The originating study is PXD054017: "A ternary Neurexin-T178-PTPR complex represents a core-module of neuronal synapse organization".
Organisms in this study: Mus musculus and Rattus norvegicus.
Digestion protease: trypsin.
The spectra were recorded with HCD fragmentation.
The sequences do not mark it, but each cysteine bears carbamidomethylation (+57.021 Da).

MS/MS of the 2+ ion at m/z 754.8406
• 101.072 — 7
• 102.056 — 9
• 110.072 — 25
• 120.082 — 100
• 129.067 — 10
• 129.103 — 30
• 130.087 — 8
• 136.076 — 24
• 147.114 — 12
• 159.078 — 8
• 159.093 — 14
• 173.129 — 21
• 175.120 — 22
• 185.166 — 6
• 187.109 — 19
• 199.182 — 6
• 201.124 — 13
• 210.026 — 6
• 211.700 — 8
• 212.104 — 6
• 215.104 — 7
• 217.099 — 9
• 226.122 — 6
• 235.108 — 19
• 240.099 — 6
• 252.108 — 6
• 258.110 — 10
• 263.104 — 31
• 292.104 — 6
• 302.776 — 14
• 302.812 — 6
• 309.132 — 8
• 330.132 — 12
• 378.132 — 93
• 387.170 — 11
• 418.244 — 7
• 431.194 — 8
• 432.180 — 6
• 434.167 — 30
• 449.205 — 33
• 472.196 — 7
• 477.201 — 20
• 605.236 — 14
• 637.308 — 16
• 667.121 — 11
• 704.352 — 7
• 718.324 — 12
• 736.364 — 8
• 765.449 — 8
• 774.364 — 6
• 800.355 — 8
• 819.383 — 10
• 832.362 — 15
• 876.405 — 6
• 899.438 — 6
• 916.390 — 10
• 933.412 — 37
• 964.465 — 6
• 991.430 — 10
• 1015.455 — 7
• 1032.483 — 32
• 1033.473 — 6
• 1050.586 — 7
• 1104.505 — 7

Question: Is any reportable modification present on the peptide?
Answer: The answer is no.

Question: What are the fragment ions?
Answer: y3 +HYD at 434.167, y5 +GN at 605.236, y6 +L at 718.324, y7 +N at 832.362, y8 +T at 933.412, y9 +V at 1032.483, b2 +FD at 263.104, b3 +D at 378.132, b4 +V at 477.201, y8-NH3 at 916.390, y9-NH3 at 1015.455, a2 at 235.108, a4 at 449.205, int VT-CO at 173.129, int DV-CO at 187.109, int VT at 201.124, int DV at 215.104, int GNH at 309.132, int DDV at 330.132, int GNHY at 472.196, imm. H at 110.072, imm. F at 120.082, imm. Y at 136.076

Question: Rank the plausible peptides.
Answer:
- FDDVVTNLGNHYD - confident, 99%

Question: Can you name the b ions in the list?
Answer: b2, b3 and b4.

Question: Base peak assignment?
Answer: The peak at m/z 120.082 comes from imm. F, that is, the immonium ion of phenylalanine.

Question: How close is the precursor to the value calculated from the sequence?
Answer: Calculated m/z: 754.8362; error: +5.8 ppm.

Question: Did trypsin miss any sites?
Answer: None.